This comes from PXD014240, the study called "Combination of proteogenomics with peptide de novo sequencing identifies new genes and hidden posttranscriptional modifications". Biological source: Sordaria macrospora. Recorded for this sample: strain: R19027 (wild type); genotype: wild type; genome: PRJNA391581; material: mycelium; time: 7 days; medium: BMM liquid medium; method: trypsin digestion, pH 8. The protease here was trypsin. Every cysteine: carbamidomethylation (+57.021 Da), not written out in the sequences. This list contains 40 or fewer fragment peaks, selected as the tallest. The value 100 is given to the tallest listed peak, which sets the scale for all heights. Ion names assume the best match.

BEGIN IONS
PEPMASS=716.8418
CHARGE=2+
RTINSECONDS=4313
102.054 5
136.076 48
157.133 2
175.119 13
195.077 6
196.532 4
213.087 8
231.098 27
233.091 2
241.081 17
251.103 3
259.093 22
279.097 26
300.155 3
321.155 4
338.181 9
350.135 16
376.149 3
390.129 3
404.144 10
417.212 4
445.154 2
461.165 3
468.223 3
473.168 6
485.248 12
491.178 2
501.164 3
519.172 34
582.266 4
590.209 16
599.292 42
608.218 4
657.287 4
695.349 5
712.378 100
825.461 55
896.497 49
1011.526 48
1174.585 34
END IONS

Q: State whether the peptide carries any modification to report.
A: No.

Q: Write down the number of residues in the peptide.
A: 11 residues.

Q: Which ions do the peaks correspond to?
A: y1 (175.119); y2 (338.181); y3 (485.248); y4 (599.292); y5 (712.378); y6 (825.461); y7 (896.497); y8 (1011.526); y9 (1174.585); b2 (259.093); b5 (608.218); y2-17 (321.155); y3-17 (468.223); y4-17 (582.266); y5-17 (695.349); b2-18 (241.081); b3-18 (404.144); b4-18 (519.172); b5-18 (590.209); a1 (102.054); a2 (231.098); int. YD-28 (251.103); int. YD (279.097); int. DAI (300.155); int. YDA (350.135); imm. Y (136.076)

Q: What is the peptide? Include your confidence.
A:
- EEYDAILNFYR: 99%

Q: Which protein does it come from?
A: Aminopeptidase (SMACR_00380, A0A8S8ZP02), residues 814 to 824.

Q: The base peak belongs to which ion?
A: That's y5 at m/z 712.378, in other words the last 5 residues (LNFYR), charge 1+.